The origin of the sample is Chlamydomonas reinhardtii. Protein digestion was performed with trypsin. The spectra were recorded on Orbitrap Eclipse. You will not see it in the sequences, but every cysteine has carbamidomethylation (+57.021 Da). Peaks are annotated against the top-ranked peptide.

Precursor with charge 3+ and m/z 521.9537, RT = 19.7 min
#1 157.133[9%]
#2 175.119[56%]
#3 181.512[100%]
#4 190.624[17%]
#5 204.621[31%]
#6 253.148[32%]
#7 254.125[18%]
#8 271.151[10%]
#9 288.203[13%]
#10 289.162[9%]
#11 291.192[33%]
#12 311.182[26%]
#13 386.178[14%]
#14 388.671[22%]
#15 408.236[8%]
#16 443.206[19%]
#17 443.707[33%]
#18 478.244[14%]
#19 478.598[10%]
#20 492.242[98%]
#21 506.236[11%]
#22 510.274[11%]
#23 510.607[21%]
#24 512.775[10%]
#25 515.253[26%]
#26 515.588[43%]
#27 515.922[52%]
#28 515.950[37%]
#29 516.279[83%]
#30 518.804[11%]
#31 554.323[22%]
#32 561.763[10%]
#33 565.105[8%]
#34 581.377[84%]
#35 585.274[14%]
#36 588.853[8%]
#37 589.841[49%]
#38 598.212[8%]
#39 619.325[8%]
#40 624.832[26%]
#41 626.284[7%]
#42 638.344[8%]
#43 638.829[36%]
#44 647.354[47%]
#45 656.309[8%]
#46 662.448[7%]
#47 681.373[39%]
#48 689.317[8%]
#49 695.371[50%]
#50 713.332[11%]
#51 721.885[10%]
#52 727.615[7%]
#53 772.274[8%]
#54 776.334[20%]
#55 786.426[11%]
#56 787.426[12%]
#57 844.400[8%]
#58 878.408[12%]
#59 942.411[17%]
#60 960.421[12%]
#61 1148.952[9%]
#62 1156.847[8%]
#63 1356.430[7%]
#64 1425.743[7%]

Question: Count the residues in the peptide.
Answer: The peptide has 16 residues.

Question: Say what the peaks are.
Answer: [(175.119, "y1 +R"), (288.203, "y2 +L"), (581.377, "y5 +PPV"), (291.192, "y5(2+)"), (518.804, "y11(2+)"), (554.323, "y12(2+) +A"), (589.841, "y13(2+) +A"), (647.354, "y14(2+) +D"), (271.151, "b2 +NR"), (386.178, "b3 +D"), (585.274, "b6 +AAG"), (656.309, "b7 +A"), (713.332, "b8 +G"), (492.242, "b11(2+) +GGR"), (638.829, "b14(2+) +PPV"), (695.371, "b15(2+) +L"), (638.344, "y14-18(2+)"), (254.125, "b2-17"), (515.950, "precursor-18(3+)"), (516.279, "precursor-17(3+)"), (311.182, "internal GRP"), (408.236, "internal GRPP")]

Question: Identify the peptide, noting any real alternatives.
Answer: NRDAAGAGGGRPPVLR
Confidence in the match: high
Competing matches: none

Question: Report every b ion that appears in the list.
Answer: b2, b3, b6, b7, b8, b11, b14 and b15.

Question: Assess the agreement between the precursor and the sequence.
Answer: The calculated m/z is 521.9536, so the error is +0.2 ppm.

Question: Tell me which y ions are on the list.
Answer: y1, y2, y5, y11, y12, y13 and y14.